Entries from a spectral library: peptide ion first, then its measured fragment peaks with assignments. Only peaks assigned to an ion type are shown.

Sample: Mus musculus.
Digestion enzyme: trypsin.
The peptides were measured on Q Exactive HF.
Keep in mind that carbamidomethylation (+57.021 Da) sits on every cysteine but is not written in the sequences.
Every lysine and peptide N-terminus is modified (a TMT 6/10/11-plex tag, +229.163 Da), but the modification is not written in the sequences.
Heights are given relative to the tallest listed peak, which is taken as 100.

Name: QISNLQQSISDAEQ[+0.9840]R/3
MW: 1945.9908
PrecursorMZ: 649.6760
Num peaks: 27
101.0717 24 imm Q
158.0927 5 y1-17
175.1194 27 y1
230.1708 16 whole tag
242.1505 5 int(LQ)
287.1352 5 y2-17
304.1625 23 y2
330.2345 6 a1
358.2298 29 b1
443.3199 6 a2
471.3142 31 b2
504.2420 29 y4
540.3356 9 b3-18
558.3468 20 b3
619.2689 8 y5
644.3947 10 a4
654.3793 12 b4-18
672.3894 100 b4
706.3019 35 y6
757.4788 9 a5
785.4738 29 b5
819.3854 15 y7
906.4187 27 y8
913.5320 13 b6
1016.4705 7 y9-18
1017.4578 10 y9-17
1034.4775 15 y9
Match confidence: 99%

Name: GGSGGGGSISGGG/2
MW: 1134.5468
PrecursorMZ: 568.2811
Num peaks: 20
115.0509 33 y2-18
117.0665 13 int(GS-28)
133.0613 54 y2
145.0612 36 int(GS)
173.1290 12 int(SI-28)
184.0722 9 int(GSG-18)
190.0827 24 y3
201.1240 7 int(SI)
202.0827 25 int(GSG)
230.1708 31 whole tag
277.1150 13 y4
488.2668 11 b4
545.2899 19 b5
602.3116 22 b6
659.3329 49 b7
718.3691 49 a8
728.3542 63 b8-18
746.3645 100 b8
831.4549 19 a9
859.4437 7 b9
Match confidence: 99%